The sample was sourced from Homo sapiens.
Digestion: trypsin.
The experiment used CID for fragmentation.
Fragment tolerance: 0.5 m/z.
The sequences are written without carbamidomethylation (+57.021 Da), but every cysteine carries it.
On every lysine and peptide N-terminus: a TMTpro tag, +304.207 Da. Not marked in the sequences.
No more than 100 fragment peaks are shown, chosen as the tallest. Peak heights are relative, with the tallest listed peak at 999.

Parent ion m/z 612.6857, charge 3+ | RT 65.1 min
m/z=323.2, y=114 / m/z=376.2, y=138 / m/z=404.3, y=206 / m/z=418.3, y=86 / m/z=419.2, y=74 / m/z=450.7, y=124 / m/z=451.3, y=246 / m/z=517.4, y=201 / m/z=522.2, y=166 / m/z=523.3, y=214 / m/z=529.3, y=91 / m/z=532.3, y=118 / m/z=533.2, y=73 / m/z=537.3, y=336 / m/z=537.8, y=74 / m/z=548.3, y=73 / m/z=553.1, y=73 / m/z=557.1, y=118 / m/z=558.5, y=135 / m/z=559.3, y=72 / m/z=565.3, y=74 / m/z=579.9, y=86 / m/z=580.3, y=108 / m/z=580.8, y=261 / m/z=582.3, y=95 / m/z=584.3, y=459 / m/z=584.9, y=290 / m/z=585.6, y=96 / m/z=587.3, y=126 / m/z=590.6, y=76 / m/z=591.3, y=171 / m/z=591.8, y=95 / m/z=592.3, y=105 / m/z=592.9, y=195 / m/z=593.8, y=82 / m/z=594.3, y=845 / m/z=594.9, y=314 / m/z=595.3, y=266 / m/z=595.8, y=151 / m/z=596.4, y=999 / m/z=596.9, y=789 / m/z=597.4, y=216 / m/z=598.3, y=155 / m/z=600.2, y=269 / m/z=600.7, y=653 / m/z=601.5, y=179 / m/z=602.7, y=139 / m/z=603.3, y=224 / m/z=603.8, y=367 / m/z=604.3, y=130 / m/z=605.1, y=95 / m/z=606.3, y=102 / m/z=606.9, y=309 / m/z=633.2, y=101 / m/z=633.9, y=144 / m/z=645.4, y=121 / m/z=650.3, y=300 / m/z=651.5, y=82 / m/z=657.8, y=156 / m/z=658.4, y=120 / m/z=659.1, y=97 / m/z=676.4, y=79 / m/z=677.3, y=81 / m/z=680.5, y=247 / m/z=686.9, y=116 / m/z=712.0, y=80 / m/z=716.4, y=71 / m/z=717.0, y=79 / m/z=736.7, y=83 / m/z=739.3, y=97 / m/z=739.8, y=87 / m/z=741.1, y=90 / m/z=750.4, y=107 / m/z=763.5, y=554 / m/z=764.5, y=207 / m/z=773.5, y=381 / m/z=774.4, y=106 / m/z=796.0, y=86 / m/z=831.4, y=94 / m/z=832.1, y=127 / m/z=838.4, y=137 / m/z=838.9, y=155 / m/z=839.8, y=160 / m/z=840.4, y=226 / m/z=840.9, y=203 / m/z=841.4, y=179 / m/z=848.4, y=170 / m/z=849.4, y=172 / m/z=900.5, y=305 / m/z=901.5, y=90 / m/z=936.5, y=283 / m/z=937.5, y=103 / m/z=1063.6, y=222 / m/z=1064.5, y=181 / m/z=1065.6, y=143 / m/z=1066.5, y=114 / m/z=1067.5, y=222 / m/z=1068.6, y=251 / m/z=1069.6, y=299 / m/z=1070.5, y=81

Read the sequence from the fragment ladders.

Precursor neutral mass is 1835.035 Da (m/z 612.6857, charge state 3+).

y ladder from the C-terminus, baseline water + proton = 19.018:
y 522.2: +503.2 = possibly A + K(+304.21)
y 650.3: +128.1 = Q
y 763.5: +113.2 = L/I
y 900.5: +137.0 = H
y 1063.6: +163.1 = Y
Last y ion to whole peptide (MH+): 772.4 = an unassigned stretch

b ions, from the N-terminus, starting at a proton (1.007):
b1 404.3: +403.3 = V with the terminal +304.21
b2 517.4: +113.1 = L/I
b3 645.4: +128.0 = Q
b4 773.5: +128.1 = Q
b5 936.5: +163.0 = Y

That gives VLQQYHLQ<gap 503.2>; these steps do not settle the rest. Any L could be I.

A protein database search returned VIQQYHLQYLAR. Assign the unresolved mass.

503.2: YLAR, 503.286 by calculation
Its calculated mass is 1835.038 Da, and the precursor gives 1835.035.

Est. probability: 0.99
Fragment annotation: 596.4 -> y9 2+, 594.3 -> b7 2+, 763.5 -> y6, 773.5 -> b4, 537.3 -> b6 2+, 606.9 -> prec-H2O 3+, 900.5 -> y7, 650.3 -> y5, 936.5 -> b5, 1063.6 -> y8, 764.5 -> y6 13C, 404.3 -> b1, 517.4 -> b2, 1064.5 -> y8 13C, 522.2 -> y4, 645.4 -> b3, 532.3 -> y8 2+, 774.4 -> b4 13C, 937.5 -> b5 13C, 901.5 -> y7 13C, 796.0 -> b10 2+, 651.5 -> y5 13C, 717.0 -> y11 2+